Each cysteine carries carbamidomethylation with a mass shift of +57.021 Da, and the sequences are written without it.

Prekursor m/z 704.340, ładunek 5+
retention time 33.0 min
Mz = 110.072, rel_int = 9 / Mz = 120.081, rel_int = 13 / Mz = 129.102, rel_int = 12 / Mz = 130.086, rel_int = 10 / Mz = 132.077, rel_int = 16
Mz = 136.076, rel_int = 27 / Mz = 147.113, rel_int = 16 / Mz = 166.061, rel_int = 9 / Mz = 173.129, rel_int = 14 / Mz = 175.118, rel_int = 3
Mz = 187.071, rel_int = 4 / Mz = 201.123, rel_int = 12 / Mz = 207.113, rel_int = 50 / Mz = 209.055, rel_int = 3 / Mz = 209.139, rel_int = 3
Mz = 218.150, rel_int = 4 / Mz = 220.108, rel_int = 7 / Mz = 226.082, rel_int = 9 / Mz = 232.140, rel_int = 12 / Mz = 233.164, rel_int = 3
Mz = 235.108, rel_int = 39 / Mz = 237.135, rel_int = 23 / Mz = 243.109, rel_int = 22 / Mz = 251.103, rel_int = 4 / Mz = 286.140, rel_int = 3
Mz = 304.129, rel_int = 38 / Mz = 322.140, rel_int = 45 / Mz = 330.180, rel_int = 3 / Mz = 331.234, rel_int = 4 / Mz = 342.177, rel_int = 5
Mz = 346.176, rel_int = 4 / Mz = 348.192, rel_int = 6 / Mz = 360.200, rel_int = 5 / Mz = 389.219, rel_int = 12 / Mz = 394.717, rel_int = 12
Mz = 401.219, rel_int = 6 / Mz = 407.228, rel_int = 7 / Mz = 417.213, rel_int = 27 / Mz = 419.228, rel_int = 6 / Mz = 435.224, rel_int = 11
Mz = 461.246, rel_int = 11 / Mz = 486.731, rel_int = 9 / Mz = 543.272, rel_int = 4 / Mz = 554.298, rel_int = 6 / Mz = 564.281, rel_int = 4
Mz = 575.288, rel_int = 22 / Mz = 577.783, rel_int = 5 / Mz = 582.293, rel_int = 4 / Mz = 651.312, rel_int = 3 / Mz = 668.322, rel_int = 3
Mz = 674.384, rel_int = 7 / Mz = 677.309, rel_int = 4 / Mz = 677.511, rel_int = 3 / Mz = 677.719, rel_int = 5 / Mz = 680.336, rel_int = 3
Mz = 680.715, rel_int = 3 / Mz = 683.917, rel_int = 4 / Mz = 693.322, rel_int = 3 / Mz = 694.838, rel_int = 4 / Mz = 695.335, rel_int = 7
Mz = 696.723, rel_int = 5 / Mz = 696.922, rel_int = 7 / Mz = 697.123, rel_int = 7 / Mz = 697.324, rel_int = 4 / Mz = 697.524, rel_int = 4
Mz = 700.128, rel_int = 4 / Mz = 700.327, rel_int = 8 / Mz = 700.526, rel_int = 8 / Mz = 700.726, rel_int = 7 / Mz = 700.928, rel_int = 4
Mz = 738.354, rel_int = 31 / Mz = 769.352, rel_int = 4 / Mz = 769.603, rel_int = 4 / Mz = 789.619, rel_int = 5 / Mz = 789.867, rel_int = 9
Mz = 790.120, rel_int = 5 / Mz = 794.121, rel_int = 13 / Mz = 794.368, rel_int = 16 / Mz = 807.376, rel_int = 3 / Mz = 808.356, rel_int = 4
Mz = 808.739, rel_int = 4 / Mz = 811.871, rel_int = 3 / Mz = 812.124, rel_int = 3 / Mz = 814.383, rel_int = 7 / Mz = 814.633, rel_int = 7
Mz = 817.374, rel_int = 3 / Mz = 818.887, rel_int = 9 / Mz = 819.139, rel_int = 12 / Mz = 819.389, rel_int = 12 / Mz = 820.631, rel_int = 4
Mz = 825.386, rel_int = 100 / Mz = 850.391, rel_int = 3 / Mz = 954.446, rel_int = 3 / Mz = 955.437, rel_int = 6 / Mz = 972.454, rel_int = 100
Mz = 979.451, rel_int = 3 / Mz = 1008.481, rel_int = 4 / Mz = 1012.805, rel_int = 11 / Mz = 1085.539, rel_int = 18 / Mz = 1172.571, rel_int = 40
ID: [+42.0106]-PLQNFTLCFRAYSDLSRAYSLFSYNTQGR
Match probability: 90%
Modified residues: acetylation on the N-terminus
Elemental formula: C158H233N43O47S
Protein: Serum amyloid P-component (APCS, P02743)
Residues: 48-76
Taxon: Homo sapiens
Precursor neutral mass: 3516.664 Da
What each peak is:
mz,ion
175.118,y1
232.140,y2
360.200,y3
461.246,y4
575.288,y5
738.354,y6
825.386,y7
972.454,y8
486.731,y8^2
1085.539,y9
543.272,y9^2
1172.571,y10
668.322,y11^2
1008.481,y25^3
807.376,y7-H2O
808.356,y7-NH3
954.446,y8-H2O
577.783,y10-H2O^2
694.838,y12-H2O^2
304.129,int(AYS-H2O)
322.140,int(AYS)
330.180,int(SLF-H2O)
348.192,int(SLF)
435.224,int(AYSL)
120.081,imm F
136.076,imm Y
695.335,y12-H2O^2 M+1

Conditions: The analysed material came from Homo sapiens. The sample: material: blood plasma; clinical group: obesity; extract: undepleted plasma digest. The sample was digested using trypsin. Peptides were fragmented with HCD.